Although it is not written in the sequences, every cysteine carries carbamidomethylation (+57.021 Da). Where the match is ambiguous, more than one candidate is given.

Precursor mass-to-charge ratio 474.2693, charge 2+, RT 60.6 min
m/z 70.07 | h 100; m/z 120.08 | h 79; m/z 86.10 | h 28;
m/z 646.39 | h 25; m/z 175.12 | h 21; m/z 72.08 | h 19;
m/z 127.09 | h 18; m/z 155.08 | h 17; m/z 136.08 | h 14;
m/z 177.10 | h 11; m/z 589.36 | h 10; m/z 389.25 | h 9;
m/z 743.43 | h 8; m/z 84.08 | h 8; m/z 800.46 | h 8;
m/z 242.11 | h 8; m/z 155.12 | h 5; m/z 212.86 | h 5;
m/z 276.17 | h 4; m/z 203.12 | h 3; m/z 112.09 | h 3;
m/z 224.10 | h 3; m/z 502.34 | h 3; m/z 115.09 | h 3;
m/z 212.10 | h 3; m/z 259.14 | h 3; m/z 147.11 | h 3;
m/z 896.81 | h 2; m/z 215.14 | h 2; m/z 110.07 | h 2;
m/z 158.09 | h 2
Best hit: FGPGSLITR [99%]
Modified residues: none
Elemental formula: C43H70N12O12
Precursor error: +0.5 ppm
Share of listed intensity explained: 85%
Order not fixed by the main ion series: none
Explained peaks: y1 at 175.12, y2 at 276.17, y3 at 389.25, y4 at 502.34, y5 at 589.36, y6 at 646.39, y7 at 743.43, y8 at 800.46, y1-NH3 at 158.09, y2-NH3 at 259.14, a2 at 177.10, int GP-CO at 127.09, int GP at 155.08, int GPG at 212.10, int IT at 215.14, int PGS-H2O at 224.10, int PGS at 242.11, P immonium at 70.07, L/I immonium at 86.10, R-NH3 immonium at 112.09, F immonium at 120.08

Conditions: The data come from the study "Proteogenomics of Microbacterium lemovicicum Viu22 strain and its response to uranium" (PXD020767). The origin of the sample is Microbacterium sp. LEw-1055. Recorded for this sample: strain: Viu22. Digested with trypsin. Measured on Q Exactive HF.